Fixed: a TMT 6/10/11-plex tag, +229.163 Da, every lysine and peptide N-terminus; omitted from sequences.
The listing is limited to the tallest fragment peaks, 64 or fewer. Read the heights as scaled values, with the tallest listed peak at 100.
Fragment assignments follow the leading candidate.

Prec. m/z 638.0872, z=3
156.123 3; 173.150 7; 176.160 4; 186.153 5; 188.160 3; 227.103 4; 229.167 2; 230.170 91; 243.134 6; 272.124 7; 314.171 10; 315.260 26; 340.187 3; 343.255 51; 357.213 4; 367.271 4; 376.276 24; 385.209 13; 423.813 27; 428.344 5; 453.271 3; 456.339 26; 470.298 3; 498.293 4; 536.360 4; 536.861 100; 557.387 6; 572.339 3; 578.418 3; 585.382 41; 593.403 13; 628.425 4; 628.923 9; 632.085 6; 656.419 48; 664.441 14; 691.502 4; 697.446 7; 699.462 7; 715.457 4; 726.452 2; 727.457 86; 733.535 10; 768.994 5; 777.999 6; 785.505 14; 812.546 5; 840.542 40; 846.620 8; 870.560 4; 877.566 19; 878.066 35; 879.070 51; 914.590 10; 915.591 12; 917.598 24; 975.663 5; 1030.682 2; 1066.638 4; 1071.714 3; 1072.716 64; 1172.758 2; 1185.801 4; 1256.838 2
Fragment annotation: 376.28 -> y1, 733.54 -> y2, 367.27 -> y2 2+, 846.62 -> y3, 423.81 -> y3 2+, 975.66 -> y4, 1072.72 -> y5, 536.86 -> y5 2+, 1185.80 -> y6, 593.40 -> y6 2+, 1256.84 -> y7, 628.92 -> y7 2+, 664.44 -> y8 2+, 785.51 -> y10 2+, 343.26 -> b1, 456.34 -> b2, 585.38 -> b3, 656.42 -> b4, 727.46 -> b5, 840.54 -> b6, 1066.64 -> b8, 768.99 -> b10 2+, 315.26 -> a1, 428.34 -> a2, 557.39 -> a3, 628.43 -> a4, 699.46 -> a5, 812.55 -> a6, 632.09 -> precursor-H2O 3+, 227.10 -> internal PE, 243.13 -> internal LE, 272.12 -> internal EAA, 314.17 -> internal LEA, 340.19 -> internal IPE, 385.21 -> internal LEAA, 453.27 -> internal IPEL, 697.45 -> internal PELK, 230.17 -> intact tag
Peptide matches:
#1 LLEAAIPELKK, probability 0.99
Mods: only the fixed ones | Calculated monoisotopic mass: 1911.2377 Da | Error: +1.1 ppm | Explained intensity: 78% | Bonds covered: 10 of 10 | Protein's organism: Drosophila melanogaster

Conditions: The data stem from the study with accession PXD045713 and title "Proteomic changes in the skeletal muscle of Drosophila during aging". The sample material stems from Drosophila melanogaster. Sample details: run type: fraction series; strain: w1118; material: thorax (skeletal muscle), male; mixed conditions: age 1 week and 8 weeks; fraction: 6. The digesting enzyme was trypsin. Setup: Orbitrap Fusion, HCD.